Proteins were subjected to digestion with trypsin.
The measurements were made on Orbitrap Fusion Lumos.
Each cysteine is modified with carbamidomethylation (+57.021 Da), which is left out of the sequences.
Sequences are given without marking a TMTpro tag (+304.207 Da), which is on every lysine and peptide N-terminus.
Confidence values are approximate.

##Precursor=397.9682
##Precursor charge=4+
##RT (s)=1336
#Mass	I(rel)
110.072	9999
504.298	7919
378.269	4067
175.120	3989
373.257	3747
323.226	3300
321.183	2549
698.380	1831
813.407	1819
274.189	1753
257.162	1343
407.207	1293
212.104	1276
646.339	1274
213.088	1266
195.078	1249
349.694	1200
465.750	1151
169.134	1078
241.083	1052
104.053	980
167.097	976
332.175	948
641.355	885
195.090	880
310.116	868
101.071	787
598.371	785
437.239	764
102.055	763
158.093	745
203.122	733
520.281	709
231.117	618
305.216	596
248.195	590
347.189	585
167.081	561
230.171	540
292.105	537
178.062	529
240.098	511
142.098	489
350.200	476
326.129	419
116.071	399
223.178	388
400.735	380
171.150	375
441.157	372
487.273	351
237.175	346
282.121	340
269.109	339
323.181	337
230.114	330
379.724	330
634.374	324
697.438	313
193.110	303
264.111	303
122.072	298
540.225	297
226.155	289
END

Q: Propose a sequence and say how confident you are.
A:
#1 QETLDGHMVVR (high, 99%)

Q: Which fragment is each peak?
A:
175.120	y1+
274.189	y2+
373.257	y3+
504.298	y4+
641.355	y5+
321.183	y5++
698.380	y6+
349.694	y6++
813.407	y7+
407.207	y7++
158.093	y1-NH3+
257.162	y2-NH3+
487.273	y4-NH3+
646.339	b3-NH3+
195.090	internal GH
203.122	internal MV-CO
231.117	internal MV
269.109	internal HM
310.116	internal DGH
326.129	internal GHM
441.157	internal DGHM
101.071	immonium Q
102.055	immonium E
104.053	immonium M
110.072	immonium H
305.216	whole tag

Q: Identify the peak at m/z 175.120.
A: m/z 175.120 represents y1+, namely the last residue (R), charge 1+.